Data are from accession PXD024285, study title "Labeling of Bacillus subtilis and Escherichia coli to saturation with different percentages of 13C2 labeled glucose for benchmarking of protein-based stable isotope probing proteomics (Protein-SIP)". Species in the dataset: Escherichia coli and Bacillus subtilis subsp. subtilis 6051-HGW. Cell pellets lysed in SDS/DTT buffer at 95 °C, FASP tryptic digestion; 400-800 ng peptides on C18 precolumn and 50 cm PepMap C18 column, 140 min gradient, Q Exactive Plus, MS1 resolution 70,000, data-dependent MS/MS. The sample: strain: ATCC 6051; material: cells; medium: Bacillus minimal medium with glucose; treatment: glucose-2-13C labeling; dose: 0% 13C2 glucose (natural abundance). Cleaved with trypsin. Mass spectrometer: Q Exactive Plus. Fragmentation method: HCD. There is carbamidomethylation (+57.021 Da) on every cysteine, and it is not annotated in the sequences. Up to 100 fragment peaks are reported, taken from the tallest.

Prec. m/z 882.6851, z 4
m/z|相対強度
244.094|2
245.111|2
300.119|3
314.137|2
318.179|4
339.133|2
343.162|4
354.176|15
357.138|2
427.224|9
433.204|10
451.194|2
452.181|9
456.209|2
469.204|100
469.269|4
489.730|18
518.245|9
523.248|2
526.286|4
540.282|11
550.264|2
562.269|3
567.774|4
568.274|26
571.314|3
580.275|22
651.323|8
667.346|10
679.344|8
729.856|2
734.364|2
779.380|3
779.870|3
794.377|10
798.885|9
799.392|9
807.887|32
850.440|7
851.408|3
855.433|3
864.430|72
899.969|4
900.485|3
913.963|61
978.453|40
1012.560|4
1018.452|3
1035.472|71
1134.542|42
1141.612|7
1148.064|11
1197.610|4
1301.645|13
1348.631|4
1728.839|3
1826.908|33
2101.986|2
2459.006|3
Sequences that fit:
- AVVQIHHGGIECPSELVPQQDVVGPSDVFDNGK: confident
PTMs: only the fixed ones
Chemical formula: C153H239N43O51S
Calculated mass: 3526.7151 Da
Precursor mass error: -1.1 ppm
Explained intensity: 91%
Bond coverage: 17 of 32
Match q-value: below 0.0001
Species: Bacillus subtilis
Residues the ladder does not order: V2-I10, P13-E15, P18-Q20, P25-S26, N31-K33
Peak assignments:
| m/z | ion |
|---|---|
| 318.179 | y3 |
| 433.204 | y4 |
| 580.275 | y5 |
| 679.344 | y6 |
| 794.377 | y7 |
| 978.453 | y9 |
| 489.730 | y9++ |
| 1035.472 | y10 |
| 518.245 | y10++ |
| 1134.542 | y11 |
| 567.774 | y11++ |
| 1348.631 | y13 |
| 851.408 | y16++ |
| 1728.839 | y32++ |
| 1012.560 | b10 |
| 1141.612 | b11 |
| 571.314 | b11++ |
| 1301.645 | b12 |
| 651.323 | b12++ |
| 807.887 | b15++ |
| 864.430 | b16++ |
| 1826.908 | b17 |
| 913.963 | b17++ |
| 1148.064 | b21++ |
| 1197.610 | b22++ |
| 562.269 | y5-H2O |
| 1018.452 | y10-NH3 |
| 729.856 | y14-H2O++ |
| 734.364 | b14-H2O++ |
| 798.885 | b15-H2O++ |
| 855.433 | b16-H2O++ |
| 244.094 | int QD |
| 300.119 | int PSD |
| 314.137 | int PSE |
| 343.162 | int QDV |
| 354.176 | int PQQ |
| 357.138 | int GPSD |
| 469.204 | int PQQD |
| 526.286 | int PSELV |
| 568.274 | int PQQDV |
| 667.346 | int PQQDVV |
| 799.392 | b15-H2O++ isotope |